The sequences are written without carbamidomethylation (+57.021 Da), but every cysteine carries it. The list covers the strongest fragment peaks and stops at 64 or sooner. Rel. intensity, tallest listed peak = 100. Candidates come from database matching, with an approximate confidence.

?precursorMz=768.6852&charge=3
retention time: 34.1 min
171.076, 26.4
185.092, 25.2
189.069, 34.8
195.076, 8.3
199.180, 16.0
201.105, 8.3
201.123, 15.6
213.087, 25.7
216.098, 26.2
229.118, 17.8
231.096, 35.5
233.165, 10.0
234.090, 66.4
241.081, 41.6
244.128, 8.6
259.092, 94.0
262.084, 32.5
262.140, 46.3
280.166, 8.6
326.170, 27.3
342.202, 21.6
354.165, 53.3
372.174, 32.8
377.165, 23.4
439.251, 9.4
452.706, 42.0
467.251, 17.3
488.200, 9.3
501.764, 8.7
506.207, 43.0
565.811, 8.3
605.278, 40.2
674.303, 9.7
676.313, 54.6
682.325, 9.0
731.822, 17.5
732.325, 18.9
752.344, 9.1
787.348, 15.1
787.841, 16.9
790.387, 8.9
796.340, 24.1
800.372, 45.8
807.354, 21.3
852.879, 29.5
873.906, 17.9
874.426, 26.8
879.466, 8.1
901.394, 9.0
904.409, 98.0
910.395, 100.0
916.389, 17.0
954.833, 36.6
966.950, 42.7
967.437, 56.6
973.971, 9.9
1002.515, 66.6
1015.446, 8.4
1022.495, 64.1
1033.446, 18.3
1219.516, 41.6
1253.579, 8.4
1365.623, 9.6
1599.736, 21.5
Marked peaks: 201.123 is int(ID-CO); 229.118 is int(ID); 231.096 is a2+; 241.081 is b2-H2O+; 244.128 is y2-H2O+; 259.092 is b2+; 262.140 is y2+; 342.202 is int(IID); 354.165 is b3-H2O+; 372.174 is b3+; 377.165 is y3+; 452.706 is y8++; 467.251 is b4-H2O+; 488.200 is y4-H2O+; 506.207 is y4+; 605.278 is y5+; 674.303 is y12++; 676.313 is y6+; 731.822 is y13++; 732.325 is y13++ 13C; 787.348 is y14-H2O++; 796.340 is y14++; 807.354 is y7+; 852.879 is y15++; 901.394 is y16-H2O++; 904.409 is y8+; 910.395 is y16++; 966.950 is y17++; 1015.446 is y9-H2O+; 1033.446 is y9+; 1219.516 is y11+; 1253.579 is b11-H2O+
Possible peptides:
1. EEIIDLEDKGEEPMAVEDDK - 0.99
Modified residues: none; Elemental formula: C96H154N22O41S; Mass error: -1.1 ppm; Bond coverage: 16 of 19; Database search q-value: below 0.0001; From protein: Cell division cycle and apoptosis regulator protein 1 (NEZAVI_LOCUS13907, A0A9P0HPG6); Location: 1067-1086; Observed mass: 2303.034 Da

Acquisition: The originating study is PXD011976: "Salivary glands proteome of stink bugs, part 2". Sample from Nezara viridula. Digestion: trypsin. MS/MS acquired on Q Exactive Plus.